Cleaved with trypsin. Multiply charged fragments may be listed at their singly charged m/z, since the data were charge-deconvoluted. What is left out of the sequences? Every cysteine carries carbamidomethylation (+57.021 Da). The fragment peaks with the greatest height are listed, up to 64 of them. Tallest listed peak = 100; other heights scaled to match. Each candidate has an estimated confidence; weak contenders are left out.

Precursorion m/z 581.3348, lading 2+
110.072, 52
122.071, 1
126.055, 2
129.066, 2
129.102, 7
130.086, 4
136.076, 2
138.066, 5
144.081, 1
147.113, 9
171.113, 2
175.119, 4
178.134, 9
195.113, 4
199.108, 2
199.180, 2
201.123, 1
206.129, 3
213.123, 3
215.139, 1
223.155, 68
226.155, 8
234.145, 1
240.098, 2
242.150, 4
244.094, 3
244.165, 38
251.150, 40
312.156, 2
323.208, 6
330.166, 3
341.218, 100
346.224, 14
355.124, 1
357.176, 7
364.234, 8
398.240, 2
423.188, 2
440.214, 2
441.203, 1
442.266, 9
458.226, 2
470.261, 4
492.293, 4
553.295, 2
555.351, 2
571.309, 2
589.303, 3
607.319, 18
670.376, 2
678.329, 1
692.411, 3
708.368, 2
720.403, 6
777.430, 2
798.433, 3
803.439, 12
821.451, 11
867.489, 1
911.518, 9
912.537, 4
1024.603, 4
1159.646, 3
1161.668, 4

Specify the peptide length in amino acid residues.
Number of residues: 10.

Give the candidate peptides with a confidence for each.
#1 HIIQDITPPK	0.99

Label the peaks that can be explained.
110.072 is immonium H; 129.102 is y1-H2O; 130.086 is y1-NH3; 147.113 is y1; 171.113 is int TP-CO; 195.113 is int PP; 199.108 is int TP; 215.139 is int IT; 223.155 is a2; 226.155 is y2-H2O; 242.150 is int IQ; 244.094 is int QD; 244.165 is y2; 251.150 is b2; 312.156 is int DIT-H2O; 323.208 is y3-H2O; 330.166 is int DIT; 341.218 is y3; 346.224 is b3-H2O; 357.176 is int IQD; 364.234 is b3; 442.266 is y4; 458.226 is int QDIT; 470.261 is int IIQD; 492.293 is b4; 555.351 is y5; 589.303 is b5-H2O; 607.319 is b5; 670.376 is y6; 692.411 is a6; 720.403 is b6; 798.433 is y7; 803.439 is b7-H2O; 821.451 is b7; 911.518 is y8; 1024.603 is y9; 1161.668 is precursor

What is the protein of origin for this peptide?
Uncharacterized protein LOC126910637 (LOC126910637, A0A9R0ETR6, Spodoptera frugiperda), residues 314 to 323 (shared; other genes: 1).

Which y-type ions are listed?
y1, y2, y3, y4, y5, y6, y7, y8 and y9.